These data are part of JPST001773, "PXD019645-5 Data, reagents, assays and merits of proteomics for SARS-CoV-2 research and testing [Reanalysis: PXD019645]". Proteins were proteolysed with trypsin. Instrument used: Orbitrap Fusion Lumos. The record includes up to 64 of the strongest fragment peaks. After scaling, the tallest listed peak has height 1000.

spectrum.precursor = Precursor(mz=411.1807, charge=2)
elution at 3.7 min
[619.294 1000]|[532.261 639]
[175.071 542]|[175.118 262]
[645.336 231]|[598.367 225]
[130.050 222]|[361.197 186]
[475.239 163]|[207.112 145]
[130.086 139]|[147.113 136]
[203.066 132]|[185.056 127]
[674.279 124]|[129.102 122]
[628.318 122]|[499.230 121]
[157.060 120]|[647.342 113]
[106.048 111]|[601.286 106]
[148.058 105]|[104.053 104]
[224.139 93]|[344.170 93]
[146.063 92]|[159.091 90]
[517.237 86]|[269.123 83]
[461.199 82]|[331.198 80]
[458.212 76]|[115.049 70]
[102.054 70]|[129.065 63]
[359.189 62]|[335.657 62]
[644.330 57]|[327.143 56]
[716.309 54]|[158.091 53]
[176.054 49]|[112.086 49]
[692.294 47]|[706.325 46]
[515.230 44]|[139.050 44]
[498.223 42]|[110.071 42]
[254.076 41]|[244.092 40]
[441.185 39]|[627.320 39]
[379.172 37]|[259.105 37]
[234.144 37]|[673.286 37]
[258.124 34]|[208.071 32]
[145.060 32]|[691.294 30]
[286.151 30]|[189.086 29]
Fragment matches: 175.118: y1 +R, 361.197: y2 +W, 475.239: y3 +N, 532.261: y4 +G, 619.294: y5 +S, 706.325: y6 +S, 203.066: b2 +DS, 158.091: y1-NH3, 344.170: y2-NH3, 458.212: y3-NH3, 515.230: y4-NH3, 258.124: y4-NH3++, 601.286: y5-H2O, 185.056: b2-H2O, 175.071: a2, 145.060: SG internal, 259.105: SGN internal, 112.086: immonium R-NH3, 159.091: immonium W
What it could be:
#1 DSSGNWR: 99%
Mods: none
Precursor error: +0.6 ppm
Explained intensity: 50%
Backbone bonds with an ion: 6 of 6
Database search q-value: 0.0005
Neutral mass: 820.347 Da